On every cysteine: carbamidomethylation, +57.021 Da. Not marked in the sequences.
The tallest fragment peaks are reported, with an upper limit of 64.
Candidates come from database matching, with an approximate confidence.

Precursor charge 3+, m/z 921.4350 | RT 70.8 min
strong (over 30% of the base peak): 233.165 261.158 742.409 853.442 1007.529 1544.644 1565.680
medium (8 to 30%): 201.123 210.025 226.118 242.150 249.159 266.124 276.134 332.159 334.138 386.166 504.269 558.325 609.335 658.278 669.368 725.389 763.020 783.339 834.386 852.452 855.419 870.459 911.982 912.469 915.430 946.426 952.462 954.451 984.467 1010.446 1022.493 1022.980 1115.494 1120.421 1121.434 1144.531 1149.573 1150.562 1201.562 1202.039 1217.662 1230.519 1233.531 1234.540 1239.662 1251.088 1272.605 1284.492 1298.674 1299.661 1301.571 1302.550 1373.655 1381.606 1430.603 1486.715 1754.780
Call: FIVDGWHEMDAENPLHQPSPSLNK at M+1 (80%); alternatively FIVDGWHEMDAEN[Deamidated]PLHQPSPSLNK (10%)
The extra dalton could be deamidation or an isotope peak.
Protein's organism: Homo sapiens
Peak labels under the best match: 742.409 y(7) | 261.158 b(2) | 233.165 a(2) | 853.442 y(8)-NH3 | 1007.529 y(9) | 1544.644 b(13) | 558.325 y(5) | 1022.493 y(18)++ | 1251.088 b(22)++ | 1430.603 b(12) | 1217.662 y(11) | 1754.780 b(15) | 855.419 b(7) | 609.335 y(11)++ | 1201.562 y(21)++ | 1010.446 b(17)++ | 504.269 y(9)++ | 984.467 b(8) | 1115.494 b(9) | 226.118 QP internal | 1230.519 b(10) | 834.386 y(22)+++ | 1301.571 b(11) | 852.452 y(8)-H2O | 946.426 b(16)++ | 725.389 y(7)-NH3 | 266.124 HQ internal | 870.459 y(8) | 201.123 SL internal | 915.430 p-NH3+++

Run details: The biological material was derived from Homo sapiens. Recorded for this sample: material: lung tissue; clinical group: lung adenocarcinoma tumor; method: nanoLC-MS/MS, Q Exactive Plus, data-dependent, label-free. Cleaved with trypsin. How were the ions fragmented? By HCD.